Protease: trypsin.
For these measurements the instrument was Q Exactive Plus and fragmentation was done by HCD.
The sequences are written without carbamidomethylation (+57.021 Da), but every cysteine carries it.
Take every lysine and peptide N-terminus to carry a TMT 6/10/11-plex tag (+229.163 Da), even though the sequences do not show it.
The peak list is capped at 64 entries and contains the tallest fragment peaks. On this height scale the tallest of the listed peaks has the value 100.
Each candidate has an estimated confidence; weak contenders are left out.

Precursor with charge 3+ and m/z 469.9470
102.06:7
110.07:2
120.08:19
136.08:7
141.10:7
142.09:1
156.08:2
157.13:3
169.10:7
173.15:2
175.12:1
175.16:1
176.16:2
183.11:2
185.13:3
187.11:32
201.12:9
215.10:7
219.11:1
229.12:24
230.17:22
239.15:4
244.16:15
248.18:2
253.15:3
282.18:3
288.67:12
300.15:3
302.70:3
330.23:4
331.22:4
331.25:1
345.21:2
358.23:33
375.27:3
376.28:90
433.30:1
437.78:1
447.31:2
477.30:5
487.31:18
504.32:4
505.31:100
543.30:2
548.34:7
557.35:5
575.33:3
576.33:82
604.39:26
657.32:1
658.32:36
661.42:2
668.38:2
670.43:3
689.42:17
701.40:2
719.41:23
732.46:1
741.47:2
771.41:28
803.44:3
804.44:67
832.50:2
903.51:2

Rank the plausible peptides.
* QFALDVEK - 0.99

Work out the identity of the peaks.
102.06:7 [immonium E]
110.07:2 [?]
120.08:19 [immonium F]
136.08:7 [?]
141.10:7 [?]
142.09:1 [?]
156.08:2 [?]
157.13:3 [AL-CO internal]
169.10:7 [?]
173.15:2 [?]
175.12:1 [?]
175.16:1 [?]
176.16:2 [?]
183.11:2 [?]
185.13:3 [AL internal]
187.11:32 [DV-CO internal]
201.12:9 [LD-CO internal]
215.10:7 [DV internal]
219.11:1 [FA internal]
229.12:24 [LD internal]
230.17:22 [intact tag]
239.15:4 [?]
244.16:15 [y2-H2O 2+]
248.18:2 [?]
253.15:3 [?]
282.18:3 [?]
288.67:12 [?]
300.15:3 [ALD internal]
302.70:3 [y3 2+]
330.23:4 [a1]
331.22:4 [?]
331.25:1 [?]
345.21:2 [?]
358.23:33 [b1]
375.27:3 [?]
376.28:90 [y1]
433.30:1 [?]
437.78:1 [?]
447.31:2 [?]
477.30:5 [a2]
487.31:18 [y2-H2O]
504.32:4 [?]
505.31:100 [y2]
543.30:2 [?]
548.34:7 [a3]
557.35:5 [?]
575.33:3 [?]
576.33:82 [b3]
604.39:26 [y3]
657.32:1 [?]
658.32:36 [?]
661.42:2 [a4]
668.38:2 [?]
670.43:3 [?]
689.42:17 [b4]
701.40:2 [y4-H2O]
719.41:23 [y4]
732.46:1 [?]
741.47:2 [?]
771.41:28 [?]
803.44:3 [?]
804.44:67 [b5]
832.50:2 [y5]
903.51:2 [b6]